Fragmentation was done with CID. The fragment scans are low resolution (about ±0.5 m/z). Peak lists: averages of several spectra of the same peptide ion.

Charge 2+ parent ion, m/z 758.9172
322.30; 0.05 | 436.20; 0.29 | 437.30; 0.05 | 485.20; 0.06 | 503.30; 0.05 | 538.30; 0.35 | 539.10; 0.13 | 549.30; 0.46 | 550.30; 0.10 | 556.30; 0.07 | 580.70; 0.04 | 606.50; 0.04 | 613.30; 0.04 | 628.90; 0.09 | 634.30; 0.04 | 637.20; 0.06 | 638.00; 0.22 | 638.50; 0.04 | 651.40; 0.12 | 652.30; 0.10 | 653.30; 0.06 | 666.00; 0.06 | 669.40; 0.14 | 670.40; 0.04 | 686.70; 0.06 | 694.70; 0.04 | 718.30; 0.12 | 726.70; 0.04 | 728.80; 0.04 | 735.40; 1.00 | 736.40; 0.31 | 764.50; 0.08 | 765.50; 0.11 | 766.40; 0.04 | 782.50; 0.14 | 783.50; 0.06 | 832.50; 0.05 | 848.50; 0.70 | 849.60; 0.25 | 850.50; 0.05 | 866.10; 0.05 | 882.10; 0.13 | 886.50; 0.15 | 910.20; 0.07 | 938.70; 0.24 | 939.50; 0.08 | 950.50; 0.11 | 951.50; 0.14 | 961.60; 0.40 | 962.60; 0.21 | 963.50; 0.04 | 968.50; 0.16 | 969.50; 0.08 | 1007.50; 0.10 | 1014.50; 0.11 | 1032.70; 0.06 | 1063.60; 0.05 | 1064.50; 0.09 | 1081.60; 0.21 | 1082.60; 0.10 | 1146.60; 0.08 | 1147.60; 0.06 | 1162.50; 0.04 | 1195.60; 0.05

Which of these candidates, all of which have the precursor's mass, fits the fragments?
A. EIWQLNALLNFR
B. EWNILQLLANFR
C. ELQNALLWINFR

The answer is ELQNALLWINFR, option C.

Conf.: 99%
Ions assigned: 322.30 -> y2+; 436.20 -> y3+; 549.30 -> y4+; 735.40 -> y5+; 848.50 -> y6+; 961.60 -> y7+; 1032.70 -> y8+; 1146.60 -> y9+; 638.00 -> y10++; 485.20 -> b4+; 556.30 -> b5+; 669.40 -> b6+; 782.50 -> b7+; 968.50 -> b8+; 1081.60 -> b9+; 1195.60 -> b10+; 718.30 -> y5-NH3+; 538.30 -> b5-H2O+; 651.40 -> b6-H2O+; 764.50 -> b7-H2O+; 765.50 -> b7-NH3+; 950.50 -> b8-H2O+; 951.50 -> b8-NH3+; 1063.60 -> b9-H2O+; 1064.50 -> b9-NH3+; 437.30 -> y3+ 13C; 550.30 -> y4+ 13C; 670.40 -> b6+ 13C; 736.40 -> y5+ 13C; 766.40 -> b7-NH3+ 13C; 783.50 -> b7+ 13C; 849.60 -> y6+ 13C; 962.60 -> y7+ 13C; 969.50 -> b8+ 13C; 1082.60 -> b9+ 13C; 1147.60 -> y9+ 13C